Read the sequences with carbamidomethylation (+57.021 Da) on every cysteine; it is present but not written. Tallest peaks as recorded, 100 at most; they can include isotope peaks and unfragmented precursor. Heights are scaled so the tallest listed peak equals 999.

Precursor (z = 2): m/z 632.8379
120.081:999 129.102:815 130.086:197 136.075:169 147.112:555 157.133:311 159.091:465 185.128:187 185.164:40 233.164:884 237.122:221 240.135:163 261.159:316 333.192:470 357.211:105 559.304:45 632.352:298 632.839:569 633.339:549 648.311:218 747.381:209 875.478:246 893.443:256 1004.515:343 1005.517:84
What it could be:
- FLEKVWEWK (99%)
Modifications: none
Chemical formula: C64H89N13O14
Protein's organism: Pseudomonas putida
Peak annotations:
147.112 y1
333.192 y2
648.311 y4
747.381 y5
875.478 y6
1004.515 y7
559.304 y8^2
261.159 b2
129.102 y1-H2O
130.086 y1-NH3
233.164 a2
632.839 parent^2
357.211 int. EKV
120.081 immonium F
159.091 immonium W
633.339 parent^2 M+1
1005.517 y7 M+1

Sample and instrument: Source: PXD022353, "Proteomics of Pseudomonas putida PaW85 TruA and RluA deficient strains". Origin (species): Pseudomonas putida KT2440. The sample: strain: PaW85 (KT2440 isogenic); material: whole cells; genotype: truA deletion; medium: M9 glucose + casamino acids; time: mid-log phase. Proteolytic enzyme: trypsin. Source instrument: LTQ Orbitrap XL.